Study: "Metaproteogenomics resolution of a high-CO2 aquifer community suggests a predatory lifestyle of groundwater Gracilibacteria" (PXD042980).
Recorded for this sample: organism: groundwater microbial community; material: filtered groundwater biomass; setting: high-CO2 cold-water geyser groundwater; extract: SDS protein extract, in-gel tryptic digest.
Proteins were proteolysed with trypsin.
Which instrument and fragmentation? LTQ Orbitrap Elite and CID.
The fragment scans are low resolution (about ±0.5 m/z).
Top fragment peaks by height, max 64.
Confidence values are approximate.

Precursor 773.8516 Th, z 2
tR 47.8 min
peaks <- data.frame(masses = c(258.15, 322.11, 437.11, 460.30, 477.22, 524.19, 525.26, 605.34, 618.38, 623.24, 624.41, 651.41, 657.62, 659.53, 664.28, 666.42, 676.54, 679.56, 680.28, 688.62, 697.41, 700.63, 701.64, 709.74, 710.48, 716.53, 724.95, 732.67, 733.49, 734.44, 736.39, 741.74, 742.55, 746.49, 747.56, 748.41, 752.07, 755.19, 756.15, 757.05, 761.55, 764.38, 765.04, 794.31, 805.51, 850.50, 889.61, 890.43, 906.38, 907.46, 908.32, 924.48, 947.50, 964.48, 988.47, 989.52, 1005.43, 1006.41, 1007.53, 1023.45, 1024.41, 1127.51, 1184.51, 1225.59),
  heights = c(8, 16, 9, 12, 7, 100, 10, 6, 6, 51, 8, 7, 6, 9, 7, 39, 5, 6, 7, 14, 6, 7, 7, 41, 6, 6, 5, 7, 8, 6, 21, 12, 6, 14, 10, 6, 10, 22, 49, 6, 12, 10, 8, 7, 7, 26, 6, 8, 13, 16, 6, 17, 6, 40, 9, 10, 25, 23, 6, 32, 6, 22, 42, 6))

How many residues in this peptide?
14 residues.

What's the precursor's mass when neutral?
The m/z less the proton mass (1.00728), all multiplied by 2, is 1545.689 Da.

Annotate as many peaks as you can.
322.11 → y2 +M[Oxidation]R
437.11 → y3 +D
524.19 → y4 +S
623.24 → y5 +V
736.39 → y6 +L
850.50 → y7 +N
964.48 → y8 +N
1127.51 → y9 +Y
1184.51 → y10 +G
666.42 → y11++ +F
709.74 → y12++ +S
697.41 → b7
924.48 → b9 +NL
1023.45 → b10 +V
1225.59 → b12 +SD
605.34 → y5-H2O
947.50 → y8-NH3
680.28 → b7-NH3
794.31 → b8-NH3
906.38 → b9-H2O
907.46 → b9-NH3
1005.43 → b10-H2O
525.26 → y4 isotope
624.41 → y5 isotope
908.32 → b9-NH3 isotope
1024.41 → b10 isotope

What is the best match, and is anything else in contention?
GASFGYNNLVSDM[Oxidation]R
Confidence in the match: 99%
Other contenders: n/a